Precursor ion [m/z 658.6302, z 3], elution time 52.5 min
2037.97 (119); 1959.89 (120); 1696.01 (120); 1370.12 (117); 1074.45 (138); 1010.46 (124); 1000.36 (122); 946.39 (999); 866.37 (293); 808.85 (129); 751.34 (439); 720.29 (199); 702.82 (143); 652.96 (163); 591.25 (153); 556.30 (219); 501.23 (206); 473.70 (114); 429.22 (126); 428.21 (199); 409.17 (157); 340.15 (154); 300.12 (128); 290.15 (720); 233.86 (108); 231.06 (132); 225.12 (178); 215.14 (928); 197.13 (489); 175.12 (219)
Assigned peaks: y1 = 175.12, y2 = 290.15, y4 = 591.25, y5 = 720.29, y7 = 946.39, y7^2+ = 473.70, y8 = 1074.45, y11^2+ = 702.82, y12^2+ = 751.34, y13^2+ = 808.85, y14^2+ = 866.37, b2-18 = 225.12, b3-18 = 340.15, b9-18 = 1010.46, a2 = 215.14, precursor-17^3+ = 652.96, DD internal = 231.06, DPS internal = 300.12, PSDK internal = 428.21, PSDKK internal = 556.30
Match: EIDDPSDKKPEEWDDR, 99%
Mods: none
Chemical formula: C83H124N22O34
Theoretical neutral mass: 1972.8650 Da
Explained intensity: 77%
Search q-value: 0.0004
Protein: Calmegin (Clgn, P52194)
Taxon: Mus musculus
Observed mass: 1972.869 Da

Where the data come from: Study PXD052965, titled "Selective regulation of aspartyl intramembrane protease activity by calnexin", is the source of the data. Species of origin: Mus musculus. Experimental condition: material: testis; treatment: immunoprecipitation with anti-SPPL2c beads; extract: 0.5% DDM lysate, on-bead tryptic digest. Cleaved with trypsin. MS instrument: Q Exactive HF.